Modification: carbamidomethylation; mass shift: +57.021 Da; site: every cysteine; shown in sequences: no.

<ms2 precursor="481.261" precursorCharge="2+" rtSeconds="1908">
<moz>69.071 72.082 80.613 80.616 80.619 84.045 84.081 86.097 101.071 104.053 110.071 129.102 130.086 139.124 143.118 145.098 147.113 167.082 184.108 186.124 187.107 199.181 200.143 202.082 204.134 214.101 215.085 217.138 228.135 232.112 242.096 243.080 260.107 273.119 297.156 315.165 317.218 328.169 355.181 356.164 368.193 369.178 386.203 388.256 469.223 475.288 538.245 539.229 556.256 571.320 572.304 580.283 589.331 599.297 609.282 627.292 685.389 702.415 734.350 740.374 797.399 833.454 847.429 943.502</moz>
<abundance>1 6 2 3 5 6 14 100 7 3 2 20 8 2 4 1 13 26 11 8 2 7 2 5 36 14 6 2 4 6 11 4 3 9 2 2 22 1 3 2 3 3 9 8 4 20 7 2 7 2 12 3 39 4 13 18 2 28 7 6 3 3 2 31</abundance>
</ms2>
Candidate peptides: {"QMINSALGK": 0.99}
Chemical formula: C40H72N12O13S; Bond coverage: 8 of 8; Neutral mass: 960.507 Da
Interpreted peaks: y1 147.113, y2 204.134, y3 317.218, y4 388.256, y5 475.288, y6 589.331, y7 702.415, y8 833.454, b2 260.107, y1-H2O 129.102, y1-NH3 130.086, y2-H2O 186.124, y2-NH3 187.107, y6-H2O 571.320, y6-NH3 572.304, y7-NH3 685.389, b2-H2O 242.096, b2-NH3 243.080, b3-H2O 355.181, b3-NH3 356.164, b4-H2O 469.223, b5-H2O 556.256, b6-H2O 627.292, b7-H2O 740.374, b8-H2O 797.399, a1 101.071, a2 232.112, int NS 202.082, int IN 228.135, int NSA 273.119, int INS-H2O 297.156, int INS 315.165, int INSA 386.203, Imm-Q-NH3 84.045, Imm-K-NH3 84.081, Imm-L/I 86.097, Imm-M 104.053

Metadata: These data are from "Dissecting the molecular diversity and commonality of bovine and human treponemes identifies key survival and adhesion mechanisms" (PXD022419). Recorded for this sample: organism: Treponema phagedenis; material: cell pellet. Protein digestion was performed with trypsin. For these measurements the instrument was Q Exactive.